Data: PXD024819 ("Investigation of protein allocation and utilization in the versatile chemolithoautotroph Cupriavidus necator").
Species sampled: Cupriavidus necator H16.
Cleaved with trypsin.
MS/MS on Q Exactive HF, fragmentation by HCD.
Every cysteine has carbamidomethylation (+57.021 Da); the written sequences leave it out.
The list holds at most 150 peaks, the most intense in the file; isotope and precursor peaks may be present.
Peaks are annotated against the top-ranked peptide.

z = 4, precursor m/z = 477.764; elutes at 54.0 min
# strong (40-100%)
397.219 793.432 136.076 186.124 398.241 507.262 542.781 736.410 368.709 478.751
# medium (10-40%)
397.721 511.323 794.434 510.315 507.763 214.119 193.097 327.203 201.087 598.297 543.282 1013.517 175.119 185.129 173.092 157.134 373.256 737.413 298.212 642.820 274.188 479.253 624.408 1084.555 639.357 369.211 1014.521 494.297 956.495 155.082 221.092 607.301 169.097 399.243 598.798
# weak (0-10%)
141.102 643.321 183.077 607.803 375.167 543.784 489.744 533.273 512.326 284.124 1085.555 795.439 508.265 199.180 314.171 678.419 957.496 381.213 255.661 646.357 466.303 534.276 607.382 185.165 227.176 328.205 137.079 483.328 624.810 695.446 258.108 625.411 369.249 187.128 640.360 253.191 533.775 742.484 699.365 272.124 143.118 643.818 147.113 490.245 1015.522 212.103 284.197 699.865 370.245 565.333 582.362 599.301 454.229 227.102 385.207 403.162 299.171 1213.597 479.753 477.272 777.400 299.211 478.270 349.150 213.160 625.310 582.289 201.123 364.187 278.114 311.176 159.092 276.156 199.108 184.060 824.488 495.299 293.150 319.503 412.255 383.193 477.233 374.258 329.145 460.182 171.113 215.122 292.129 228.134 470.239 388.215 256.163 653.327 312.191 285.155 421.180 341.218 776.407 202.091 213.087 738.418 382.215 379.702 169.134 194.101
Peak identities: y1 +R = 175.119, y2 +V = 274.188, y3 +V = 373.256, y4 +H = 510.315, y4^2 = 255.661, y5 +E = 639.357, y6 +P = 736.410, y6^2 = 368.709, y7 +G = 793.432, y7^2 = 397.219, y8 +Y = 956.495, y8^3 = 319.503, y9 +G = 1013.517, y9^2 = 507.262, y10 +A = 1084.555, y10^2 = 542.781, y11 +E = 1213.597, y11^2 = 607.301, y12^2 +A = 642.820, y13^2 +L = 699.365, b2 +NV = 214.119, b3 +L = 327.203, b4 +A = 398.241, b5 +I = 511.323, b6 +L = 624.408, b7 +A = 695.446, b8 +E = 824.488, y5-18^2 = 311.176, y7-17 = 776.407, y7-18^2 = 388.215, y8-17^2 = 470.239, y11-18^2 = 598.297, b4-17 = 381.213, b5-17 = 494.297, b6-17 = 607.382, b7-17 = 678.419, a2 = 186.124, a3 = 299.211, a4 = 370.245, a5 = 483.328, internal-GP = 155.082, internal-LA-28 = 157.134, internal-AE-28 = 173.092, internal-AE-18 = 183.077, internal-LA = 185.129, internal-VL-28 = 185.165, internal-GY-28 = 193.097, internal-PE-28 = 199.108, internal-IL-28 = 199.180, internal-AE = 201.087, internal-VL = 213.160, internal-GY = 221.092, internal-PE = 227.102, internal-IL = 227.176, internal-EAG = 258.108, internal-AEA = 272.124, internal-GYG = 278.114, internal-GPE = 284.124, internal-VLA = 284.197, internal-AGY = 292.129, internal-LAI = 298.212, internal-LAE = 314.171, internal-AEAG = 329.145, internal-AGYG = 349.150, internal-AILA = 369.249, internal-GYGP = 375.167, internal-LAEA = 385.207, internal-GPEH = 421.180, imm Y = 136.076, imm Y iso1 = 137.079, a2 iso1 = 187.128, internal-GY-28 iso1 = 194.101, internal-AE iso1 = 202.091, b2 iso1 = 215.122, y4^2 iso1 = 256.163, b3 iso1 = 328.205, y6^2 iso1 = 369.211, y3 iso1 = 374.258, b4-17 iso1 = 382.215, y7^2 iso1 = 397.721, b4 iso1 = 399.243, b5-17 iso1 = 495.299, y9^2 iso1 = 507.763, y9^2 iso2 = 508.265, b5 iso1 = 512.326, y10^2 iso1 = 543.282, y10^2 iso2 = 543.784, y11-18^2 iso1 = 598.798, y11-18^2 iso2 = 599.301, y11^2 iso1 = 607.803, b6 iso1 = 625.411, y5 iso1 = 640.360, y12^2 iso1 = 643.321, y12^2 iso2 = 643.818, y13^2 iso1 = 699.865, y6 iso1 = 737.413, y6 iso2 = 738.418, y7 iso1 = 794.434, y7 iso2 = 795.439, y8 iso1 = 957.496, y9 iso1 = 1014.521, y9 iso2 = 1015.522, y10 iso1 = 1085.555
Top hit: NVLAILAEAGYGPEHVVR [secure]
Modifications: none; Calculated monoisotopic mass: 1907.0265 Da; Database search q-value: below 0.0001; Measured neutral mass: 1907.027 Da; Order not shown by the fragments: N1-V2